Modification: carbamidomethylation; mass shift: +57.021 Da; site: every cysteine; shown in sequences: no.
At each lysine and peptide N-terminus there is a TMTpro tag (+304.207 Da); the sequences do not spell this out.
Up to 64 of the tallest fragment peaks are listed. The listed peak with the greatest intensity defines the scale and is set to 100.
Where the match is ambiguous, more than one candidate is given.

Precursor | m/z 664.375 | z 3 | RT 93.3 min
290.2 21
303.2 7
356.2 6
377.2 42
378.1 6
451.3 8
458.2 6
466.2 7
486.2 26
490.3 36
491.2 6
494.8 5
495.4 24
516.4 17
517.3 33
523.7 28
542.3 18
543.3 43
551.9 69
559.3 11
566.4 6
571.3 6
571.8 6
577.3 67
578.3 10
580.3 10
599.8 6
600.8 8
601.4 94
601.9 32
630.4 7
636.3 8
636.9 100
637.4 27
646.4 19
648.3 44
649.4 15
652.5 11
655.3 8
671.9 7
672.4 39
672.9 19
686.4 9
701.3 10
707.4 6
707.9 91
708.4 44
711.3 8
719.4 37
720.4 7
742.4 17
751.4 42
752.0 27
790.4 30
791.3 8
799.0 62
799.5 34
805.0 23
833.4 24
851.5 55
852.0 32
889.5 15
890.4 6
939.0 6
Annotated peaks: 636.9 (b10++) | 601.4 (b9++) | 707.9 (b12++) | 551.9 (b8++) | 577.3 (y5+) | 799.0 (b14-H2O++) | 851.5 (b15++) | 648.3 (y6+) | 751.4 (b13++) | 377.2 (y3+) | 672.4 (b11++) | 719.4 (y7+) | 490.3 (y4+) | 790.4 (y8+) | 290.2 (y2+) | 742.4 (b13-H2O++) | 889.5 (y9+) | 649.4 (y6+ M+1) | 559.3 (y5-H2O+) | 578.3 (y5+ M+1) | 701.3 (y7-H2O+) | 791.3 (y8+ M+1) | 630.4 (y6-H2O+) | 720.4 (y7+ M+1) | 571.8 (y12-H2O++) | 491.2 (y4+ M+1) | 890.4 (y9+ M+1) | 378.1 (y3+ M+1)
Matches:
#1 VQIADSALVAAASLSDR [0.99]
Molecular formula: C79[13C]7H148N22[15N]2O29 | Calculated mass: 1990.1020 Da | Explained intensity: 61% | Backbone bonds with an ion: 8 of 16 | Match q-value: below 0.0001 | From protein: Chaperone protein ClpB (clpB, A0A291QCB4) | Residues: 365-381 | Organism: Streptomyces formicae

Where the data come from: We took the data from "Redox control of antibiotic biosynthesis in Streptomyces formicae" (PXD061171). Species: Streptomyces formicae. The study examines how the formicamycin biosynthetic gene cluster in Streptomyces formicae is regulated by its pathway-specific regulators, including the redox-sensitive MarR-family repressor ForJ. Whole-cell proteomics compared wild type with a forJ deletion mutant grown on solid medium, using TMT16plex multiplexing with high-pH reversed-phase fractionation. Sample details: material: whole-cell biomass; medium: SFM agar; time: 5 days growth. The peptides come from proteins digested with trypsin. Recorded with CID fragmentation (instrument: Orbitrap Eclipse). Expect fragment mass errors of up to 0.5 m/z.